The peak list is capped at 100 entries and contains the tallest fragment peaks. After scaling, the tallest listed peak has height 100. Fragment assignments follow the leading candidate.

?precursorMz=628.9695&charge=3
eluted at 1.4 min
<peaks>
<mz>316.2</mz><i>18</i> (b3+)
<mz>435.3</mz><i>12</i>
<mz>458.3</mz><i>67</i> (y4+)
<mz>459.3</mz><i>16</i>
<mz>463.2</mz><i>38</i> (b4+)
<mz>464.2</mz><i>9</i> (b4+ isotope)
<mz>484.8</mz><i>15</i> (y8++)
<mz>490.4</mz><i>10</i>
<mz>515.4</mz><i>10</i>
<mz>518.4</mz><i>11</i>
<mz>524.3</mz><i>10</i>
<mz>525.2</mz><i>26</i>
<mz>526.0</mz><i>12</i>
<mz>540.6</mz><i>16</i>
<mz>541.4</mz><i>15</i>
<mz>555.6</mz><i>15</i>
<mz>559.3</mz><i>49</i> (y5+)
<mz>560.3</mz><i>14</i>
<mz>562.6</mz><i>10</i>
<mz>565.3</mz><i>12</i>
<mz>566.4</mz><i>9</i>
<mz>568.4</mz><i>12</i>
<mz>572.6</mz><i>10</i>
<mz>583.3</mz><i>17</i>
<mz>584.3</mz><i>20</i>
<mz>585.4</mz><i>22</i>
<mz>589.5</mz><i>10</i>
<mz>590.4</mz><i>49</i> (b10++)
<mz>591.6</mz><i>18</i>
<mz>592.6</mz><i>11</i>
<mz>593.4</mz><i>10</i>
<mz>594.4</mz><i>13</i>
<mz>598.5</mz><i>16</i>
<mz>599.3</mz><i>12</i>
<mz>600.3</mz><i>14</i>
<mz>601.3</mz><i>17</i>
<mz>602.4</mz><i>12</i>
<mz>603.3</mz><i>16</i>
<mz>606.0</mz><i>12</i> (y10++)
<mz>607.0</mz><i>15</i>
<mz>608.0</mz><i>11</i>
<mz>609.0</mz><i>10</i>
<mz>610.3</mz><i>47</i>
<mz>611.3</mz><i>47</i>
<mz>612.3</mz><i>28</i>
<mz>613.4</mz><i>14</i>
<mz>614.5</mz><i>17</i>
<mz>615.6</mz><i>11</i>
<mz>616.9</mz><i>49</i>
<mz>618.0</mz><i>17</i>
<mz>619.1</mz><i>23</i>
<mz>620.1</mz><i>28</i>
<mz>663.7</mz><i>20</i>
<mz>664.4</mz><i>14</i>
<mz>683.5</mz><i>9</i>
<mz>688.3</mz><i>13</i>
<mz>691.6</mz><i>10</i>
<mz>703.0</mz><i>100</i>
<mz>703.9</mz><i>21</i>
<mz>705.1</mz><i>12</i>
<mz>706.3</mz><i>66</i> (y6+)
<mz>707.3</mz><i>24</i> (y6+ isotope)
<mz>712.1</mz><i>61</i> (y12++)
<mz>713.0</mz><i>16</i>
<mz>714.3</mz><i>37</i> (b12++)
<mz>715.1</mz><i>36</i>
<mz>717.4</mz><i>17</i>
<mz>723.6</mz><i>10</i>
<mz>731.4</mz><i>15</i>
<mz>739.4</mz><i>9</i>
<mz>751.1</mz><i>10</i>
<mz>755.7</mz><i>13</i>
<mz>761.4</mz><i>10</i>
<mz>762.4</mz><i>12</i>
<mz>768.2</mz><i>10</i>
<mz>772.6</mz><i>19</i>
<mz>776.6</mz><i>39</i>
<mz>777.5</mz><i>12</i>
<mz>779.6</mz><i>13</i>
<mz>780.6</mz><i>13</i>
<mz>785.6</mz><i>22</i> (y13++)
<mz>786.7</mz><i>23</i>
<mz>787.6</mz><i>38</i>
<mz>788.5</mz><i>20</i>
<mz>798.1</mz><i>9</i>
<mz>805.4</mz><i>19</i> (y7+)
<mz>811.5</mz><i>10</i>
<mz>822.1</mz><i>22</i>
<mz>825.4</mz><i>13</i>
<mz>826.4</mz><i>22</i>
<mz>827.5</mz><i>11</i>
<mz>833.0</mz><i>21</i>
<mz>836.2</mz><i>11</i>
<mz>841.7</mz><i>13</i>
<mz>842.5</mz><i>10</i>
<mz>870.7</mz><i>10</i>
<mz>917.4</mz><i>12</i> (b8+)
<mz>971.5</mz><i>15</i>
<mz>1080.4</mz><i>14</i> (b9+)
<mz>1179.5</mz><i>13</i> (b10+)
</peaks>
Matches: {"SDLFPDEIYVFTPEGR": "very strong"}
PTMs: none; Molecular formula: C87H125N19O28; Theoretical neutral mass: 1883.8941 Da; Share of listed intensity explained: 27%; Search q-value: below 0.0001; Neutral mass: 1883.887 Da

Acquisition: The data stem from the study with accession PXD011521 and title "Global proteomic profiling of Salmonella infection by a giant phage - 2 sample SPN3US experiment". Protein digestion was performed with trypsin. Acquisition was done on LTQ Orbitrap Velos. Fragments were measured at unit resolution, so match them within 0.5 m/z.